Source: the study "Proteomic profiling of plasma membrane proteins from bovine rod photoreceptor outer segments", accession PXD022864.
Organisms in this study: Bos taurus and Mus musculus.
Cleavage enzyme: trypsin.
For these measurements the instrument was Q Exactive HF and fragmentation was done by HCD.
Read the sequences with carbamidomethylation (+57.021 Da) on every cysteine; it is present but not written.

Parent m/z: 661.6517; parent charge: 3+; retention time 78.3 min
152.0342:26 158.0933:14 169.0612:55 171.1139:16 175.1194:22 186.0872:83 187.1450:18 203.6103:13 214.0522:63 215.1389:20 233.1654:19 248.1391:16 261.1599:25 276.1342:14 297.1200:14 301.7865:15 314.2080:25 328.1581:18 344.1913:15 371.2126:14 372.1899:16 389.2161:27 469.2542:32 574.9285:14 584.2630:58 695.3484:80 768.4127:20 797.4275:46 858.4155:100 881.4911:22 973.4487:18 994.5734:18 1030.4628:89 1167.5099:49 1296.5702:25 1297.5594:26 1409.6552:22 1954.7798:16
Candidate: GQQFILEHGDYPEFFR
How sure: 0.99
Runners-up: none in contention
Mass error: +0.5 ppm
Share of listed intensity explained: 64%
Cleavages seen: 10 of 15
Observed mass: 1981.933 Da
Order not shown by the fragments: G1-Q2, Q3-I5, P12-E13
Assigned peaks: 158.0933 -> a2, 169.0612 -> b2-NH3, 175.1194 -> y1, 186.0872 -> b2, 233.1654 -> internal FI-CO, 248.1391 -> internal QF-CO, 261.1599 -> internal FI, 276.1342 -> internal QF, 297.1200 -> b3-NH3, 389.2161 -> internal QFI, 469.2542 -> y3, 584.2630 -> y9 2+, 695.3484 -> y5, 858.4155 -> y6, 973.4487 -> y7, 1030.4628 -> y8, 1167.5099 -> y9, 1296.5702 -> y10, 1409.6552 -> y11